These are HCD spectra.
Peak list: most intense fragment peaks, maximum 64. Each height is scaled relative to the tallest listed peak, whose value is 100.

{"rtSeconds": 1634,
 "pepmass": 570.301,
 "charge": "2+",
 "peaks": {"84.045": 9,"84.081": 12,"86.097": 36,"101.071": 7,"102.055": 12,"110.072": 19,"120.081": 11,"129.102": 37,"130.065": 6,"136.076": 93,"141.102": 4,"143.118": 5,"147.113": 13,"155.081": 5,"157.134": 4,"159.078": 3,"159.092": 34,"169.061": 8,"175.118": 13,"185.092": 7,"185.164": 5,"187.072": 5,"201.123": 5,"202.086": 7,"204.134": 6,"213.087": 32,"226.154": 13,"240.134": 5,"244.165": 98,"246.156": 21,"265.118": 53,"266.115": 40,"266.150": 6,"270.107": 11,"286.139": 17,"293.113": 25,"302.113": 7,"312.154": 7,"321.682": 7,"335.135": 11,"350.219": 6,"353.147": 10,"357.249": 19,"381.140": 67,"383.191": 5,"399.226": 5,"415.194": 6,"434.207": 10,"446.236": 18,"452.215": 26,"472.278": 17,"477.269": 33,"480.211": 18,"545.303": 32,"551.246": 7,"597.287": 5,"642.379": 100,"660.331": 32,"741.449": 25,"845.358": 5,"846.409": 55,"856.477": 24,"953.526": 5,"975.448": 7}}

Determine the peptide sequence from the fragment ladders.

Precursor m/z = 570.301, charge = 2+, neutral mass = 1138.587 Da.

y series, C-terminal end first, starting from the mass of water plus a proton (19.018):
y1 147.113: +128.095 = K
y2 244.165: +97.052 = P
y3 357.249: +113.084 = L/I
y4 472.278: +115.029 = D
y6 642.379: +170.101 = maybe A + V, or G + L/I; order not shown
y7 741.449: +99.070 = V
y8 856.477: +115.028 = D
y9 953.526: +97.049 = P
Delta mass, final y ion to intact peptide (MH+): 186.07 = maybe W, or A + D, or E + G; order not shown

Result: {186.07}PDV{170.101}DLPK, incomplete where a mass is shown. Mass does not tell L from I, so L stands for either.

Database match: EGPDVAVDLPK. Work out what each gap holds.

The gap of 186.07 is EG, calculated 186.064.
The gap of 170.101 is AV, calculated 170.106.
Calculated mass 1138.587 Da; observed 1138.587 Da.

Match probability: 0.99
Ion assignments: y6 = 642.379 | y2 = 244.165 | b4-H2O = 381.140 | b3-H2O = 266.115 | y1-H2O = 129.102 | immonium L/I = 86.097 | y9²⁺ = 477.269 | int PD = 213.087 | y7 = 741.449 | y8 = 856.477 | y3 = 357.249 | b5-H2O = 480.211 | y4 = 472.278 | int DVA = 286.139 | y1 = 147.113 | y2-H2O = 226.154 | a1 = 102.055 | immonium K-NH3 = 84.081 | int GPD = 270.107 | immonium E-H2O = 84.045 | b2-H2O = 169.061 | int PD-CO = 185.092 | int PDV = 312.154 | b6-H2O = 551.246 | int PDVAVD = 597.287 | y9 = 953.526 | int GP = 155.081 | b2 = 187.072 | int PDVA = 383.191 | int AVDL = 399.226 | a2 = 159.078